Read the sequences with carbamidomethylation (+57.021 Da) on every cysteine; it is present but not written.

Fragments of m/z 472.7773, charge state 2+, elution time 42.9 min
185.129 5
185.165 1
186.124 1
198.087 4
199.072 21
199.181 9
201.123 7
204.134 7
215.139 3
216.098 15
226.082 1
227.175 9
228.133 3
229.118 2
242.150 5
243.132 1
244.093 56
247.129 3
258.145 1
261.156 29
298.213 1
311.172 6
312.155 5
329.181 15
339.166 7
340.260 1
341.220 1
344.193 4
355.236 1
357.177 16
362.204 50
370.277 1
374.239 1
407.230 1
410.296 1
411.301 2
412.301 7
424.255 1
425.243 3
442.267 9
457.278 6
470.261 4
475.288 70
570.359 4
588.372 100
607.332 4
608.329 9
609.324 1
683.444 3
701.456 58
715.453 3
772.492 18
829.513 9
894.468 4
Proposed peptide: N(deam)GALLLTGGK (99%)
Calculated monoisotopic mass: 943.5338 Da; Precursor mass error: +6.6 ppm; Cleavages seen: 8 of 9; Species: Homo sapiens; Residues the ladder does not order: G9-K10
Matched peaks:
mz,ion
185.13,internal AL
186.12,y2-H2O
199.18,internal LL-CO
204.13,y2
215.14,internal LT
216.10,a3
226.08,b3-H2O
227.18,internal LL
242.15,internal GAL
244.09,b3
261.16,y3
298.21,internal ALL
329.18,a4
339.17,b4-H2O
340.26,internal LLL
344.19,y4-H2O
355.24,internal GALL
357.18,b4
362.20,y4
442.27,a5
457.28,y5-H2O
470.26,b5
475.29,y5
570.36,y6-H2O
588.37,y6
683.44,y7-H2O
701.46,y7
772.49,y8
829.51,y9

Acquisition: organism=Homo sapiens. Sample conditions: run type: fraction series; material: cell lysate tryptic digest; method: 2D SCX-RP UHPLC-MS/MS, short gradients; fraction: SCX 5 mM salt step. Proteins were subjected to digestion with trypsin. Ions fragmented via HCD.